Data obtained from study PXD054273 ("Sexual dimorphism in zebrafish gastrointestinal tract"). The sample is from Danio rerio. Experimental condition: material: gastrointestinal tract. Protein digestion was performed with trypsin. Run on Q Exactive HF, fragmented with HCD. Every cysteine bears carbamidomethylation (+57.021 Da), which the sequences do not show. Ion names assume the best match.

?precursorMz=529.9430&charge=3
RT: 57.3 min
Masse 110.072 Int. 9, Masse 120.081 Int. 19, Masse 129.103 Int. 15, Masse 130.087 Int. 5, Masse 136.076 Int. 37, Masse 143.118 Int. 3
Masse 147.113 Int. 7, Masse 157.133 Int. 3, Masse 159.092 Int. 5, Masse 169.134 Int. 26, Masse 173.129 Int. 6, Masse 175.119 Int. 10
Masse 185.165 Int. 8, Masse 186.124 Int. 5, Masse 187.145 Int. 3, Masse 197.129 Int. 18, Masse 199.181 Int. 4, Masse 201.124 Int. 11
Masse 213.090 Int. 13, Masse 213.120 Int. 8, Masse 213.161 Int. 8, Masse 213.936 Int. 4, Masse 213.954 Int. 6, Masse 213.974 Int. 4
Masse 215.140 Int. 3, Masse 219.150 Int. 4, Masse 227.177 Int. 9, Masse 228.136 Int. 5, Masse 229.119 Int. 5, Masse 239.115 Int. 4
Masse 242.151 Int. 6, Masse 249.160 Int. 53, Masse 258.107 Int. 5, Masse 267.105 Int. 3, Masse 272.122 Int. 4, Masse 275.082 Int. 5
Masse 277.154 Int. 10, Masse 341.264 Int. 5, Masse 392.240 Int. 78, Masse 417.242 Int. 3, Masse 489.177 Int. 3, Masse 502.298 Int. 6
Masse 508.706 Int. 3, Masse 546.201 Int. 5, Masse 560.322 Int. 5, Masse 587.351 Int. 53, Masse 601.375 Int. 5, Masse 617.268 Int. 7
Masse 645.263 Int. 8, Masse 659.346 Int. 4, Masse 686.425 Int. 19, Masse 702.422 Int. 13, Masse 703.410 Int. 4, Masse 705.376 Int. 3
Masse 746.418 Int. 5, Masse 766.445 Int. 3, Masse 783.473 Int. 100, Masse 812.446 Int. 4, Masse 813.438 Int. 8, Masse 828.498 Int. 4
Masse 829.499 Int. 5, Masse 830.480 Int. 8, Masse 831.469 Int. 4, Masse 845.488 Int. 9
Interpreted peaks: 147.11 (y1 +K) | 502.30 (y4 +NLQ) | 601.38 (y5 +V) | 702.42 (y6 +T) | 830.48 (y7 +Q) | 275.08 (b3 +CGG) | 489.18 (b5 +VD) | 546.20 (b6 +G) | 645.26 (b7 +V) | 129.10 (y1-18) | 130.09 (y1-17) | 812.45 (y7-18) | 813.44 (y7-17)
Proposed peptide: CGGVDGVLQTVNLQK (0.90)
Calculated mass: 1586.8086 Da | Precursor mass error: -0.9 ppm | Bonds covered: 9 of 14 | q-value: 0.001 | Protein's organism: Danio rerio